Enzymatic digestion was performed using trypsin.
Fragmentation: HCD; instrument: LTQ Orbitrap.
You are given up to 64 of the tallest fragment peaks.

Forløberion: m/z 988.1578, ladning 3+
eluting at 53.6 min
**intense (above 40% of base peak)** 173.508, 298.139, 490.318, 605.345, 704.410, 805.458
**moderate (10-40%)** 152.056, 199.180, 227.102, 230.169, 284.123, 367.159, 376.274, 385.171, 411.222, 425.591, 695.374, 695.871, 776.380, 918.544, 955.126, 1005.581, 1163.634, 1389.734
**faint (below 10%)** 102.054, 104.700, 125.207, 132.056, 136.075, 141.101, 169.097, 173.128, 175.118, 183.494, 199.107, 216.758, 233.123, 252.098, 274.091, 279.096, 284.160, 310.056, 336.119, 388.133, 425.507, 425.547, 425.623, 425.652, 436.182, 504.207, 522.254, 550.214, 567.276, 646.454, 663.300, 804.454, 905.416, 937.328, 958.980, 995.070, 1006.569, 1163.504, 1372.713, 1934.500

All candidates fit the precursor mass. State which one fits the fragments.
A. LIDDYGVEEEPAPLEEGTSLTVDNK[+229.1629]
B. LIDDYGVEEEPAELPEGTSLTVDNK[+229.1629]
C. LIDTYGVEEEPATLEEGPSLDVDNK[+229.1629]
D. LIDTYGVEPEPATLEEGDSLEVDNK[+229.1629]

LIDDYGVEEEPAELPEGTSLTVDNK[+229.1629], choice B. b and y ions with a match: 11 for A, 13 for B, 4 for C and 4 for D.

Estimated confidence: 0.99
What each peak is: 805.46 (y5) | 605.35 (y3) | 490.32 (y2) | 298.14 (EPA internal) | 704.41 (y4) | 1005.58 (y7) | 230.17 (intact tag) | 284.12 (PEG internal) | 1389.73 (y11) | 376.27 (y1) | 695.87 (y11 2+ 13C) | 411.22 (PAEL internal) | 695.37 (y11 2+) | 918.54 (y6) | 227.10 (EP internal) | 199.18 (a2) | 776.38 (b7) | 385.17 (PEGT internal) | 1163.63 (y9) | 1163.50 (b10) | 1372.71 (y11-NH3) | 199.11 (EP-CO internal) | 336.12 (DYG internal) | 169.10 (PA internal) | 388.13 (EEE internal) | 279.10 (DY internal) | 905.42 (b8) | 102.05 (immonium E) | 141.10 (PA-CO internal) | 136.08 (immonium Y)